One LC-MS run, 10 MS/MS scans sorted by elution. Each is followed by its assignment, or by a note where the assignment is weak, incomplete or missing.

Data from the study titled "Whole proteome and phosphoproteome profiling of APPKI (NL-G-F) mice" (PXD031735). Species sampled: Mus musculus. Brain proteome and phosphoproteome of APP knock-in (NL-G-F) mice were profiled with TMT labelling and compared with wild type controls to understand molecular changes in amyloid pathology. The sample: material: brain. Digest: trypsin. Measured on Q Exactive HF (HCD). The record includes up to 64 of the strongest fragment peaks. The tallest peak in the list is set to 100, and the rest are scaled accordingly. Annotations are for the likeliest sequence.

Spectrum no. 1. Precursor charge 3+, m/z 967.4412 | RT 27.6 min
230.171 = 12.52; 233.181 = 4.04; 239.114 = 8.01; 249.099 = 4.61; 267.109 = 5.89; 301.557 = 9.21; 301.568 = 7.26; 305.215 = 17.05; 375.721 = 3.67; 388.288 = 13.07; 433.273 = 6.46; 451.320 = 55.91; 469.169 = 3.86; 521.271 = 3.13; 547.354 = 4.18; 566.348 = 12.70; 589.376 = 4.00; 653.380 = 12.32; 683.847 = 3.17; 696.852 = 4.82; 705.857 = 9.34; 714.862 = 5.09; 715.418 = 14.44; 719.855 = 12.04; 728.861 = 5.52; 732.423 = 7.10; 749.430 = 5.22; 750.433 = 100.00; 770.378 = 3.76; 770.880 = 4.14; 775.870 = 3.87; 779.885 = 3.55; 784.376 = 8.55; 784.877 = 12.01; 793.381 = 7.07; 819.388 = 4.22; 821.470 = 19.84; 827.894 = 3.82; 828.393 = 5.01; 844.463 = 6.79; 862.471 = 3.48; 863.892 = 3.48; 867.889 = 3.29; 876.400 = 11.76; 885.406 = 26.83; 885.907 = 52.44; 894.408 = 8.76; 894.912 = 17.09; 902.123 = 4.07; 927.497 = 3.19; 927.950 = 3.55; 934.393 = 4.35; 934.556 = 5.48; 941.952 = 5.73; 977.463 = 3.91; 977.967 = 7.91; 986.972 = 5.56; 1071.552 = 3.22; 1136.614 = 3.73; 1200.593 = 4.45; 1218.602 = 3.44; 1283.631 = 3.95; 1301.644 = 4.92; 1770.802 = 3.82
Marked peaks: 239.114 -> int(TH), 249.099 -> int(HE-H2O), 267.109 -> int(HE), 305.215 -> intact tag, 375.721 -> y4++, 433.273 -> b1, 451.320 -> y1, 566.348 -> y2, 589.376 -> b2, 653.380 -> y3, 715.418 -> b4-H2O, 728.861 -> b11-H3PO4++, 732.423 -> y4-H2O, 750.433 -> y4, 793.381 -> b12-H3PO4++, 821.470 -> y5, 844.463 -> b5-H2O, 862.471 -> b5, 934.393 -> b14-H3PO4++, 934.556 -> y6, 1218.602 -> b9-H3PO4
Call: [TMTpro]-QRGSET[Phospho]GSETHES[Phospho]DLAPSDK[TMTpro] with an M+1 precursor (possible); [TMTpro]-QRGSETGS[Phospho]ETHES[Phospho]DLAPSDK[TMTpro] with an M+1 precursor (unlikely); [TMTpro]-QRGS[Phospho]ETGSETHES[Phospho]DLAPSDK[TMTpro] with an M+1 precursor (unlikely); [TMTpro]-QRGSETGSET[Phospho]HES[Phospho]DLAPSDK[TMTpro] with an M+1 precursor (unlikely)
The peaks do not settle the modification site.
Protein match: Protein PRRC2A (Prrc2a, Q7TSC1); Position in protein: 1101-1120; Protein's organism: Mus musculus; Neutral mass: 2899.302 Da (M+1 peak)

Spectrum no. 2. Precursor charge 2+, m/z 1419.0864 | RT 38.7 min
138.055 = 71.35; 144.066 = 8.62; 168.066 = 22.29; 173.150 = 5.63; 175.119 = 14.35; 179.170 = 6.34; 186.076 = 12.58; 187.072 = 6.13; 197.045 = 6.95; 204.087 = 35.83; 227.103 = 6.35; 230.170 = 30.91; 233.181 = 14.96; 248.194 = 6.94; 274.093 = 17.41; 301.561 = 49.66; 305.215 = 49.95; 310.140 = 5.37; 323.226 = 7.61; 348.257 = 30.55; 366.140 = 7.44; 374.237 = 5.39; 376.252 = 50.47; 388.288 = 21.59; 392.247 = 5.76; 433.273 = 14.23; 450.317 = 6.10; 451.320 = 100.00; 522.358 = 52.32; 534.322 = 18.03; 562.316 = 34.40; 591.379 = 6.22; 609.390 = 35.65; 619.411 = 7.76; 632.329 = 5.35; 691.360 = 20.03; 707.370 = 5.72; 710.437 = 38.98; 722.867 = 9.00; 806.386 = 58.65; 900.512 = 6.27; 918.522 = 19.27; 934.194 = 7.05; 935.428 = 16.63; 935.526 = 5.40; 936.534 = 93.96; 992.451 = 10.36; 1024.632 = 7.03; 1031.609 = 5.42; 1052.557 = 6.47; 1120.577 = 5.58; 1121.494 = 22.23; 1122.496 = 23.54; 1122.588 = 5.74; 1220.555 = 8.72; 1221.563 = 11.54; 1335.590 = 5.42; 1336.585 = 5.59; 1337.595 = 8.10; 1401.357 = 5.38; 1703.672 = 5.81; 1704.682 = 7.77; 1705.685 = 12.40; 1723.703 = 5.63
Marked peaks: 187.072 -> int(GE), 227.103 -> int(PE), 305.215 -> intact tag, 348.257 -> a1, 376.252 -> b1, 433.273 -> b2, 451.320 -> y1, 522.358 -> y2, 534.322 -> a3, 562.316 -> b3, 591.379 -> y3-H2O, 609.390 -> y3, 691.360 -> b4, 710.437 -> y4, 806.386 -> b5, 918.522 -> y6-H2O, 935.428 -> b6, 936.534 -> y6, 992.451 -> b7, 1120.577 -> y8-H3PO4, 1121.494 -> b8, 1122.496 -> b8 13C, 1220.555 -> b9, 1221.563 -> b9 13C, 1335.590 -> b10, 1336.585 -> b10 13C, 1337.595 -> b10 13C2
Call: [TMTpro]-AGEEDEGEVDS[Phospho]DS[Phospho]DPETSAK[TMTpro] with an M+2 precursor (confident)
Monoisotopic mass: 2834.1553 Da; Protein match: Neuroblastoma amplified sequence (Nbas, E9Q411); Position in protein: 462-481; Protein's organism: Mus musculus; Neutral mass: 2836.158 Da (M+2 peak)

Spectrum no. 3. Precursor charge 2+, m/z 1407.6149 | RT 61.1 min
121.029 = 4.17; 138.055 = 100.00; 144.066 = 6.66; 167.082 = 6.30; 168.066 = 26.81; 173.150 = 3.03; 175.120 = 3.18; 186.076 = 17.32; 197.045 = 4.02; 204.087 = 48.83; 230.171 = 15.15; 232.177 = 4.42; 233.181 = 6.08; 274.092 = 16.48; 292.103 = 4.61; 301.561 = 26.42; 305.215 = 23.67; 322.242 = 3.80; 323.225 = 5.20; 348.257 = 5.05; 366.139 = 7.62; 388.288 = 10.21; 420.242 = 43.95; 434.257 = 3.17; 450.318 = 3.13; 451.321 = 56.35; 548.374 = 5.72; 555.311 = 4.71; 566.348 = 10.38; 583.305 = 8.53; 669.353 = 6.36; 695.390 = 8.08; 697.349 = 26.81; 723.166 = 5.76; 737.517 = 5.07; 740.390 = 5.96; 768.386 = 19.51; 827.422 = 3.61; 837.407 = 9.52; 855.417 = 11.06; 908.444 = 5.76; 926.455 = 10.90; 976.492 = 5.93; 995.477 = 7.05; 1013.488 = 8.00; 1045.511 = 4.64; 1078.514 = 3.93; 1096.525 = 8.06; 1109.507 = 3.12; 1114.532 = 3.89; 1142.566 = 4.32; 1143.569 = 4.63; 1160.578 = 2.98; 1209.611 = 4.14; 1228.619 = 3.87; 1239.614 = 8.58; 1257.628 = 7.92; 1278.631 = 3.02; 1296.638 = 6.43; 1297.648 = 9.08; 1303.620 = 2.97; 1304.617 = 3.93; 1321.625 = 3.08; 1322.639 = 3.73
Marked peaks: 305.215 -> intact tag, 420.242 -> b1, 451.321 -> y1, 555.311 -> a2, 566.348 -> y2, 583.305 -> b2, 669.353 -> a3, 695.390 -> y3, 697.349 -> b3, 740.390 -> a4, 768.386 -> b4, 827.422 -> a5, 837.407 -> b5-H2O, 855.417 -> b5, 908.444 -> b6-H2O, 926.455 -> b6, 995.477 -> b7-H2O, 1013.488 -> b7, 1096.525 -> b8-H2O, 1114.532 -> b8, 1209.611 -> b9-H2O, 1296.638 -> b10-H3PO4, 1297.648 -> b10-H3PO4 13C, 1321.625 -> y9-H3PO4, 1322.639 -> y9-H3PO4 13C
Call: [TMTpro]-DYNASASTIS[Phospho]PPSS[Phospho]M[Oxidation]EEDK[TMTpro] with an M+1 precursor (possible); [TMTpro]-DYNASASTIS[Phospho]PPS[Phospho]SM[Oxidation]EEDK[TMTpro] with an M+1 precursor (possible)
The peaks do not settle the modification site.
Protein match: Microtubule-associated protein 1B (Map1b, P14873); Position in protein: 1195-1213; Protein's organism: Mus musculus; Neutral mass: 2813.215 Da (M+1 peak)

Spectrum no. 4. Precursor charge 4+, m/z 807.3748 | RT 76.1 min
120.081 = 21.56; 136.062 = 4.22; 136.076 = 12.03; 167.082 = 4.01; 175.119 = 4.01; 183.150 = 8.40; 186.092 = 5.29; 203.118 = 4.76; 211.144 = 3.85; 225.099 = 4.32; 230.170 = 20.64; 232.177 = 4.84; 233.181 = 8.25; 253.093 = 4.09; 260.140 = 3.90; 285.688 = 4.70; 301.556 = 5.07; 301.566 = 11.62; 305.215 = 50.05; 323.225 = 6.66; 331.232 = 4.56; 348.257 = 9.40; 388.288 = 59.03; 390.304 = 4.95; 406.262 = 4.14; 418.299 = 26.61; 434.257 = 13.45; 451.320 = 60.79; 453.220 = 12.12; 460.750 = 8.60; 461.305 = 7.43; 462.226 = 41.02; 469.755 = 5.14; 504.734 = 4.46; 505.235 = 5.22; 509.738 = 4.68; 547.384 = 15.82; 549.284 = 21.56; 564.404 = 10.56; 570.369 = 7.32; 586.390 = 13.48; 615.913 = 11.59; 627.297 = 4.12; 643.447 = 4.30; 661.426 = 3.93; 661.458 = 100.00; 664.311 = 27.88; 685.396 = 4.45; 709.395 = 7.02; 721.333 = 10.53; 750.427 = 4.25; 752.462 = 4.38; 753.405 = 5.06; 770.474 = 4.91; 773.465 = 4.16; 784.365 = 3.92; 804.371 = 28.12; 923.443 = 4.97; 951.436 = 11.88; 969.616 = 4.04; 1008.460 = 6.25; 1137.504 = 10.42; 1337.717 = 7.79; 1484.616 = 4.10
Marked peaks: 120.081 -> imm(F), 136.076 -> imm(Y), 183.150 -> int(PL-CO), 211.144 -> int(PL), 225.099 -> int(DH-CO), 253.093 -> int(DH), 305.215 -> intact tag, 331.232 -> y3++, 406.262 -> a1, 434.257 -> b1, 451.320 -> y1, 547.384 -> y4++, 549.284 -> b2, 564.404 -> y2, 570.369 -> int(HK[TMTpro]), 615.913 -> y5++, 643.447 -> y3-H2O, 661.458 -> y3, 664.311 -> b3, 685.396 -> int(DHK[TMTpro]), 721.333 -> b4, 773.465 -> y8++, 804.371 -> b5-H3PO4, 951.436 -> b6-H3PO4, 1008.460 -> b7-H3PO4, 1137.504 -> b8-H3PO4
Call: [TMTpro]-EDDGT[Phospho]FGEYS[Phospho]DAEDHK[TMTpro]PLK[TMTpro] with an M+1 precursor (possible); [TMTpro]-EDDGT[Phospho]FGEY[Phospho]SDAEDHK[TMTpro]PLK[TMTpro] with an M+1 precursor (unlikely)
The peaks do not settle the modification site.
Protein match: Neuronal cell adhesion molecule (Nrcam, Q810U4); Position in protein: 1169-1187; Protein's organism: Mus musculus; Neutral mass: 3225.470 Da (M+1 peak)

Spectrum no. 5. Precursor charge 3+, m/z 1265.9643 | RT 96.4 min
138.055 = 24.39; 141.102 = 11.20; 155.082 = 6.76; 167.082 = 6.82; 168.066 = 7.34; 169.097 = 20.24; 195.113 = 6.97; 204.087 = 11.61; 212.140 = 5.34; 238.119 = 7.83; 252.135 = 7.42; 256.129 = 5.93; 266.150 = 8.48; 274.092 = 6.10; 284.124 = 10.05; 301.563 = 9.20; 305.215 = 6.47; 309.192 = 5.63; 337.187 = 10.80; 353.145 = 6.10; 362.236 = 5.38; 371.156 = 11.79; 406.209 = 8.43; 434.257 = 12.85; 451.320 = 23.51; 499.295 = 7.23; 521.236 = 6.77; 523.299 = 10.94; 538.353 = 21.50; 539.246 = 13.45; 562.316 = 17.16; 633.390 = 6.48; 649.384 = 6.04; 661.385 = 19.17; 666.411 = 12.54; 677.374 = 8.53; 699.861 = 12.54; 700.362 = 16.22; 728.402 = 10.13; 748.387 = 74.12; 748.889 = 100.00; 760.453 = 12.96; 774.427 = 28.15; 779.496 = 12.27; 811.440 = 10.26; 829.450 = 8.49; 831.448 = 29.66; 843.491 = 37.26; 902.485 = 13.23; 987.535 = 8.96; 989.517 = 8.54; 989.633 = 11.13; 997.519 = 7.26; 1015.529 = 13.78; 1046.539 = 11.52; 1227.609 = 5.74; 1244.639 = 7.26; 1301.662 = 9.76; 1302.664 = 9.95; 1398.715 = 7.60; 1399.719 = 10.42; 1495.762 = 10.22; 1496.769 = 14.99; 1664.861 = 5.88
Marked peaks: 238.119 -> int(SPA-H2O), 252.135 -> int(PPG), 256.129 -> int(SPA), 266.150 -> int(PPA), 284.124 -> int(PAD), 305.215 -> intact tag, 337.187 -> int(PPAA), 371.156 -> int(PADS), 406.209 -> int(PGPPG), 434.257 -> b1, 523.299 -> y5, 539.246 -> int(PPAASD), 562.316 -> b2, 633.390 -> a3, 661.385 -> b3, 677.374 -> y7, 699.861 -> y16++, 700.362 -> y16++ 13C, 748.387 -> y17++, 748.889 -> y17++ 13C, 760.453 -> b4, 774.427 -> y8, 831.448 -> y9, 843.491 -> b5-H3PO4, 902.485 -> y10, 989.517 -> y11, 1046.539 -> y12, 1227.609 -> y14-NH3, 1244.639 -> y14, 1301.662 -> y15, 1302.664 -> y15 13C, 1398.715 -> y16, 1399.719 -> y16 13C, 1495.762 -> y17, 1496.769 -> y17 13C
Call: [TMTpro]-EQVVT[Phospho]PPAASDIPADSPAPAPPGPTGSAGPPGPPGPR with an M+2 precursor (possible); [TMTpro]-EQVVTPPAASDIPADS[Phospho]PAPAPPGPTGSAGPPGPPGPR with an M+2 precursor (unlikely)
The peaks do not settle the modification site.
Protein match: SH3-containing GRB2-like protein 3-interacting protein 1 (Sgip1, Q8VD37); Position in protein: 331-367; Protein's organism: Mus musculus; Neutral mass: 3794.871 Da (M+2 peak)

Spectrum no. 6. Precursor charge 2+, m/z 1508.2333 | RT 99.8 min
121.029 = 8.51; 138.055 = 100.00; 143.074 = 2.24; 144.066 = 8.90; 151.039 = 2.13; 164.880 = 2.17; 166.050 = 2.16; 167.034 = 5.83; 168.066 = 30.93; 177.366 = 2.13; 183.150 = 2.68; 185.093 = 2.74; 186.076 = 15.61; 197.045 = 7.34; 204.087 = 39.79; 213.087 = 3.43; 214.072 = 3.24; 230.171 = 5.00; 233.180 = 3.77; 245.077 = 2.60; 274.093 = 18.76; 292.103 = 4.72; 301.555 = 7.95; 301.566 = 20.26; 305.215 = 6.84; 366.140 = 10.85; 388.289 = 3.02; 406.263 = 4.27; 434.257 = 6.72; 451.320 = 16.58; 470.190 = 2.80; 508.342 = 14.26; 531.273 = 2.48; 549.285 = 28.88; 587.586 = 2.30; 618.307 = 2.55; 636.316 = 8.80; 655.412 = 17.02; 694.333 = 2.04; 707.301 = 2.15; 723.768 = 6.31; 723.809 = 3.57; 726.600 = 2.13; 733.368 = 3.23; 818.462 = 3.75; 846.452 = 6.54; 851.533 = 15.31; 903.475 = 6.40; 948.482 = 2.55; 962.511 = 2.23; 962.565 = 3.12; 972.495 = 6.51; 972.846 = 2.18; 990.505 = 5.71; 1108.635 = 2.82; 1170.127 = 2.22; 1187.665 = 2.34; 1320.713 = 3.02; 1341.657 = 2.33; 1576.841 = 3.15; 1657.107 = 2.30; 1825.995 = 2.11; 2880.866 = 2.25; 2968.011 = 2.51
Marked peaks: 305.215 -> intact tag, 406.263 -> a1, 434.257 -> b1, 451.320 -> y1, 470.190 -> int(PDEQ), 508.342 -> y2, 531.273 -> b2-H2O, 549.285 -> b2, 618.307 -> b3-H2O, 636.316 -> b3, 655.412 -> y3, 733.368 -> b4, 818.462 -> a5, 846.452 -> b5, 851.533 -> y5, 903.475 -> b6, 962.511 -> a7, 962.565 -> y6-NH3, 972.495 -> b7-H2O, 990.505 -> b7, 1108.635 -> y7, 1320.713 -> y9, 1341.657 -> b11-H2O
Call: [TMTpro]-EDSPLGSPGSQPGT[Phospho]PDEQPVFGK[TMTpro] with an M+1 precursor (likely); [TMTpro]-EDSPLGSPGS[Phospho]QPGTPDEQPVFGK[TMTpro] with an M+1 precursor (unlikely)
The peaks do not settle the modification site.
Protein match: Ermin (Ermn, Q5EBJ4); Position in protein: 221-243; Protein's organism: Mus musculus; Neutral mass: 3014.452 Da (M+1 peak)

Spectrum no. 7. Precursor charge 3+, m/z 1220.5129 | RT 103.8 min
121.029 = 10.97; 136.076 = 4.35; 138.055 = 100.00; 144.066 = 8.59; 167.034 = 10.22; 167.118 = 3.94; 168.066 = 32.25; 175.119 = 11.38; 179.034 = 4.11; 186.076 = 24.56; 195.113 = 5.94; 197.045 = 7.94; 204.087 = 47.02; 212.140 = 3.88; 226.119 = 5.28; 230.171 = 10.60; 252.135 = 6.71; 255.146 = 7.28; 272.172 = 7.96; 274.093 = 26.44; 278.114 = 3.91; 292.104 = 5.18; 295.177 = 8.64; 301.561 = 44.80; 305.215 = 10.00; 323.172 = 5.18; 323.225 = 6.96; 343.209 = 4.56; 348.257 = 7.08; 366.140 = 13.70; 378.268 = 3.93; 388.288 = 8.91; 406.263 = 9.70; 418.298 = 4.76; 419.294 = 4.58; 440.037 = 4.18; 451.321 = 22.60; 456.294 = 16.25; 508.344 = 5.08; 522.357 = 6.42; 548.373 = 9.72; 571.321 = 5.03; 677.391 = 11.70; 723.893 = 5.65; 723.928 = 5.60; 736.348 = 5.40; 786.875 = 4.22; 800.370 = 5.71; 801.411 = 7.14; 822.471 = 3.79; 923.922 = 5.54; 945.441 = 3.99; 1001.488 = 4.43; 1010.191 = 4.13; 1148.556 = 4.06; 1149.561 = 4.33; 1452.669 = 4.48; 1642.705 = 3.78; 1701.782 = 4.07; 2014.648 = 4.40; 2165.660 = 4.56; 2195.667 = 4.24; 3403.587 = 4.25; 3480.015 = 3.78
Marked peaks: -
Call: no peptide assigned
Neutral mass: 3658.517 Da

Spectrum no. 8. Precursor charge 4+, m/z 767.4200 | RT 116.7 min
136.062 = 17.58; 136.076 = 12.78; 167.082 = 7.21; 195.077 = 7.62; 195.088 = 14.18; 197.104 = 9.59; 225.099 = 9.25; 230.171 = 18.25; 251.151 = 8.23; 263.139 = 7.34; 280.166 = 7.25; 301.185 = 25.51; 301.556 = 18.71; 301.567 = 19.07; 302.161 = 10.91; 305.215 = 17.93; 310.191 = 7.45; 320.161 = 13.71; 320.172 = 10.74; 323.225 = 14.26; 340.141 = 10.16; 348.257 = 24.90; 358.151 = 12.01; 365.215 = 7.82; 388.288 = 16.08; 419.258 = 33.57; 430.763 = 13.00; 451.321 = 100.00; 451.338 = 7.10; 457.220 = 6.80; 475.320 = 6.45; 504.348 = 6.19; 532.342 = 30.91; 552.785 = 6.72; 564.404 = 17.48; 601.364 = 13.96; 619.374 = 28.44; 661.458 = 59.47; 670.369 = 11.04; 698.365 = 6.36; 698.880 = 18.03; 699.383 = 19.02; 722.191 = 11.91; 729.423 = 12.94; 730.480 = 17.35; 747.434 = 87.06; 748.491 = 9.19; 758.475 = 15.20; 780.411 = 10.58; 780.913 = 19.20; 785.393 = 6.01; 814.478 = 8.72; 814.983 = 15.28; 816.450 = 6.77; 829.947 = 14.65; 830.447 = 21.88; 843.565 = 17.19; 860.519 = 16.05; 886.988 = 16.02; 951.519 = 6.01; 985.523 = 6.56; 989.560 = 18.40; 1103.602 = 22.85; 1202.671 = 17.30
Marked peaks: 136.076 -> imm(Y), 195.088 -> int(HG), 197.104 -> int(SH-CO), 225.099 -> int(SH), 251.151 -> int(HI), 263.139 -> int(YV), 305.215 -> intact tag, 320.161 -> int(GYV), 358.151 -> int(HGY), 419.258 -> b1, 451.321 -> y1, 457.220 -> int(VHGY), 504.348 -> a2, 532.342 -> b2, 564.404 -> y2, 601.364 -> b3-H2O, 619.374 -> b3, 661.458 -> y3, 670.369 -> b9++, 698.880 -> b10++, 699.383 -> b10++ 13C, 729.423 -> b4-H2O, 730.480 -> y4-H3PO4, 747.434 -> b4, 780.411 -> b11++, 780.913 -> b11++ 13C, 814.478 -> y12-H3PO4++, 814.983 -> y12-H3PO4++ 13C, 829.947 -> b12++, 830.447 -> b12++ 13C, 843.565 -> y5-H3PO4, 860.519 -> b5, 985.523 -> b15-NH3++, 989.560 -> b6, 1103.602 -> b7, 1202.671 -> b8
Call: [TMTpro]-NLSQIENVHGYVLQSHIS[Phospho]PLK[TMTpro] with an M+2 precursor (probable)
Monoisotopic mass: 3063.6404 Da; Protein match: Disks large homolog 2 (Dlg2, Q91XM9); Position in protein: 48-68; Protein's organism: Mus musculus; Neutral mass: 3065.651 Da (M+2 peak)

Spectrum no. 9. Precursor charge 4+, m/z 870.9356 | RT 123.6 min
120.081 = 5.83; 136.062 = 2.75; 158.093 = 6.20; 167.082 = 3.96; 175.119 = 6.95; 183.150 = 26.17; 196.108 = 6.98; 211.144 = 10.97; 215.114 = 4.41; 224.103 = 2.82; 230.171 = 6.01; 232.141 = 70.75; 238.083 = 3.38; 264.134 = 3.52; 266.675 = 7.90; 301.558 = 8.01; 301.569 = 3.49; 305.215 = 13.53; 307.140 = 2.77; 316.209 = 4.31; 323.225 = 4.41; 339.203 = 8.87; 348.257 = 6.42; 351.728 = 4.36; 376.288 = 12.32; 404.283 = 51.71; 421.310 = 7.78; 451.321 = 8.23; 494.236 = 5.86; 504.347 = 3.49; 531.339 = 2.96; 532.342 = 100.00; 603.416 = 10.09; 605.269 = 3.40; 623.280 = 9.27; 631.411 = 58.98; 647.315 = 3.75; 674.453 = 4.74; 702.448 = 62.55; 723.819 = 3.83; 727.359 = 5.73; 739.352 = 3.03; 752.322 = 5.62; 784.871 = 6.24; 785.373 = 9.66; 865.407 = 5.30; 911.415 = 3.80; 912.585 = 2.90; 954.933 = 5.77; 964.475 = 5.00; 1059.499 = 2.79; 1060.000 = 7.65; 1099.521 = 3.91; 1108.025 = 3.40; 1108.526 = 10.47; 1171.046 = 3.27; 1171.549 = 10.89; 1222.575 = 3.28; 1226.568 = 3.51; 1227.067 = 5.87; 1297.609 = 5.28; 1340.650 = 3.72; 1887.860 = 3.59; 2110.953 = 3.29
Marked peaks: 120.081 -> imm(F), 158.093 -> y1-NH3, 175.119 -> y1, 183.150 -> int(PL-CO), 211.144 -> int(PL), 215.114 -> y2-NH3, 232.141 -> y2, 305.215 -> intact tag, 339.203 -> int(PLQ), 376.288 -> a1, 404.283 -> b1, 494.236 -> y4, 504.347 -> a2, 532.342 -> b2, 603.416 -> a3, 605.269 -> y5-H2O, 623.280 -> y5, 631.411 -> b3, 647.315 -> int(PPLSHD), 674.453 -> a4, 702.448 -> b4, 727.359 -> y12++, 752.322 -> y6, 784.871 -> y13++, 785.373 -> y13++ 13C, 865.407 -> y7, 912.585 -> b6, 964.475 -> y8, 1059.499 -> y18++, 1060.000 -> y18++ 13C, 1099.521 -> y19-NH3++, 1108.025 -> y19++, 1108.526 -> y19++ 13C, 1171.046 -> y21-H3PO4++, 1171.549 -> y21-H3PO4++ 13C, 1222.575 -> y10-H2O, 1297.609 -> y11
Call: [TMTpro]-VQVAPLQGS[Phospho]PPLSHDDRGFEVIEEFDGR with an M+2 precursor (confident)
Monoisotopic mass: 3477.6891 Da; Protein match: Tight junction protein 2 (Tjp2, Q9Z0U1); Position in protein: 99-126; Protein's organism: Mus musculus; Neutral mass: 3479.713 Da (M+2 peak)

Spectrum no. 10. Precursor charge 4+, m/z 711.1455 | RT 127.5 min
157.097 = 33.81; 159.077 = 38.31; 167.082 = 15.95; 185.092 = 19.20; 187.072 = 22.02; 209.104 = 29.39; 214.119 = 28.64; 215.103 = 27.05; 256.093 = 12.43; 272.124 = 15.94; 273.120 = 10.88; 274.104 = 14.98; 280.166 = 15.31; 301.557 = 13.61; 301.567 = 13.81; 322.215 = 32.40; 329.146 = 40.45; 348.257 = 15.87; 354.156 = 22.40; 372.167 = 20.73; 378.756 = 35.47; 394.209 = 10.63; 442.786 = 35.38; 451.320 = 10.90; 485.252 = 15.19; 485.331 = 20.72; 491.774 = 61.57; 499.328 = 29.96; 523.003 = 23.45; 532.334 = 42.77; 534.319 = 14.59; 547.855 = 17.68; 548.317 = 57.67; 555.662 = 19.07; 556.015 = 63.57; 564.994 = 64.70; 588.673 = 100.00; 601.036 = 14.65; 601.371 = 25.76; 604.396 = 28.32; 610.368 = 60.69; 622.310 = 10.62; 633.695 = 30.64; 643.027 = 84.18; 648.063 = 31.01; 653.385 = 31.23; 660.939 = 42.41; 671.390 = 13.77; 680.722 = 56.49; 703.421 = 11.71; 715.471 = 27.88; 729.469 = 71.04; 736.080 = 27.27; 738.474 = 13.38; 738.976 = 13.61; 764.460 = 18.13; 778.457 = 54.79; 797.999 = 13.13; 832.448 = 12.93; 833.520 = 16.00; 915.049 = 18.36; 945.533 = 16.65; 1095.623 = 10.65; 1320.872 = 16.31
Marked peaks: 157.097 -> int(GV), 159.077 -> y2-H2O, 167.082 -> int(PS-H2O), 185.092 -> int(PS), 187.072 -> int(DA), 209.104 -> int(HA), 214.119 -> int(GGV), 215.103 -> int(VD), 272.124 -> int(GVD), 274.104 -> y3-H2O, 322.215 -> b3-H3PO4++, 329.146 -> int(GGVD), 372.167 -> int(HAY), 378.756 -> b4-H3PO4++, 442.786 -> b5-H3PO4++, 485.252 -> int(HAYL), 491.774 -> b5++, 499.328 -> b6-H3PO4++, 547.855 -> b7-H3PO4++, 548.317 -> b6++, 564.994 -> b11+++, 588.673 -> b12+++, 604.396 -> b8-H3PO4++, 643.027 -> b13+++, 653.385 -> b8++, 660.939 -> b9-H3PO4++, 680.722 -> b14+++, 729.469 -> b10-H3PO4++, 778.457 -> b10++, 797.999 -> b11-H3PO4++, 833.520 -> b12-H3PO4++, 915.049 -> b13-H3PO4++, 1095.623 -> b6, 1320.872 -> b9-H3PO4
Call: [TMTpro]-RLS[Phospho]LQLPILHHAYLPSIGGVDAS (probable)
Monoisotopic mass: 2840.5275 Da; Error: +8.9 ppm; Protein match: Gamma-aminobutyric acid type B receptor subunit 2 (Gabbr2, Q80T41); Position in protein: 890-912; Protein's organism: Mus musculus; Neutral mass: 2840.553 Da; Cleavage: one end was not made by the enzyme